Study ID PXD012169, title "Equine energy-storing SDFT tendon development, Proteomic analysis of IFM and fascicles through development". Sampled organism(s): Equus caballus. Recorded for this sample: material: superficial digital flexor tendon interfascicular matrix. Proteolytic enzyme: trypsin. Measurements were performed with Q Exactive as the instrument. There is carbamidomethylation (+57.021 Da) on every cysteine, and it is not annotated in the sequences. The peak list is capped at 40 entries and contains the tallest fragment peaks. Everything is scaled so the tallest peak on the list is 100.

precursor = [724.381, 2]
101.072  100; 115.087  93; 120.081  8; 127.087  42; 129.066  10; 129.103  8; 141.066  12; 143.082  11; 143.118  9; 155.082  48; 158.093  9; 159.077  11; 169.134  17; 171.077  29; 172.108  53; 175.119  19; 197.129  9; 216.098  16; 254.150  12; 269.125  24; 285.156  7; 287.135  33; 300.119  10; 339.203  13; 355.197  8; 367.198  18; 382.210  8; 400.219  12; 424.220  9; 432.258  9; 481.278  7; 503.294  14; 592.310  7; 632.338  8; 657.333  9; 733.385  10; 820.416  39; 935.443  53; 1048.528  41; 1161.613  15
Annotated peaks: 101.072 -> imm. Q; 141.066 -> b2-H2O; 158.093 -> y1-NH3; 159.077 -> b2; 175.119 -> y1; 269.125 -> b3-H2O; 287.135 -> b3; 367.198 -> y7++; 382.210 -> b4-H2O; 400.219 -> b4; 432.258 -> y4; 503.294 -> y5; 632.338 -> y6; 733.385 -> y7; 820.416 -> y8; 935.443 -> y9; 1048.528 -> y10; 1161.613 -> y11
Best candidate: ASQLLDSTEASLGR, probability 0.90
PTMs: none
Elemental formula: C59H102N18O24
Bonds covered: 10 of 13
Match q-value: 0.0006
From protein: Laminin subunit alpha-5 (LAMA5, F7BXV9)
Position in protein: 2258-2271
Species: Equus caballus
Observed mass: 1446.747 Da
Residues whose order the peaks leave open: A1-S2, S11-G13